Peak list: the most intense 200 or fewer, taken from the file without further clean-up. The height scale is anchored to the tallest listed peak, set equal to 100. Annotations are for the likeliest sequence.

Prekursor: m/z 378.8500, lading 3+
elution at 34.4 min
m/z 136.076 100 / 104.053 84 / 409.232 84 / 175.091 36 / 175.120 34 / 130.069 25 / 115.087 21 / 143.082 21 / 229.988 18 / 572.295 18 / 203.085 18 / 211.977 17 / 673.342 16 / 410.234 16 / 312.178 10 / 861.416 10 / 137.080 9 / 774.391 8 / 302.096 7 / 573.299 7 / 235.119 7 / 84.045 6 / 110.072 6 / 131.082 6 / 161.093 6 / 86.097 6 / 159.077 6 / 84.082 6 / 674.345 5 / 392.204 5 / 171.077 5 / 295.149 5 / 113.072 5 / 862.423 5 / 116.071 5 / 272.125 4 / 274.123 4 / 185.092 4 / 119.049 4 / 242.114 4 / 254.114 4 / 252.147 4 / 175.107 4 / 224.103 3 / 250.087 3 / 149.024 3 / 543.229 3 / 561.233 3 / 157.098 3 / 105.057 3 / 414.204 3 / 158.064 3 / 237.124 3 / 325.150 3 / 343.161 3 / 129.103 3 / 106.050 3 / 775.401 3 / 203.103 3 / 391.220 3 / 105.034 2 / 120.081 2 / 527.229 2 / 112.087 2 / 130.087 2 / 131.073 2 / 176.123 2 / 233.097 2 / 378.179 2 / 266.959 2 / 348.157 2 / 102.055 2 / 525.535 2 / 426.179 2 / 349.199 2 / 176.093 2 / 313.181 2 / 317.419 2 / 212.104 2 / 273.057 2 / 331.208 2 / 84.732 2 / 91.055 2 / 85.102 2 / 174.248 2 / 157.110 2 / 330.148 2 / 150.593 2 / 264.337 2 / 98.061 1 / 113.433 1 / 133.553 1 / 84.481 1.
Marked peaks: {"175.12": "y1", "312.18": "y2", "409.23": "y3", "572.30": "y4", "673.34": "y5", "774.39": "y6", "861.42": "y7", "203.09": "b2", "274.12": "b3", "157.11": "y1-18", "295.15": "y2-17", "391.22": "y3-18", "392.20": "y3-17", "175.09": "a2", "115.09": "AA-28 internal", "131.08": "AS-28 internal", "143.08": "AA internal", "159.08": "AS internal", "175.11": "TT-28 internal", "185.09": "TT-18 internal", "203.10": "TT internal", "235.12": "PH internal", "104.05": "Imm-M", "110.07": "Imm-H", "112.09": "Imm-R-17", "136.08": "Imm-Y", "105.06": "Imm-M isotope", "137.08": "Imm-Y isotope", "176.09": "a2 isotope", "176.12": "y1 isotope", "313.18": "y2 isotope", "410.23": "y3 isotope", "573.30": "y4 isotope", "674.35": "y5 isotope", "775.40": "y6 isotope", "862.42": "y7 isotope"}
Likeliest peptide: MAASTTYPHR
How sure: very high, 99%
Chemical formula: C48H75N15O15S; Monoisotopic mass: 1133.5288 Da; Matched intensity: 72%; Bonds covered: 8 of 9; Protein: Uncharacterized protein (LtaPh_1706900, A0A640KEJ8); Taxon: Leishmania tarentolae

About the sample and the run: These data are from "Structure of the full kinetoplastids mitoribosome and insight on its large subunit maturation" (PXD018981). The study covers Leishmania tarentolae and Trypanosoma cruzi cruzi. The digest was prepared with trypsin. Mass spectrometer used: Q Exactive.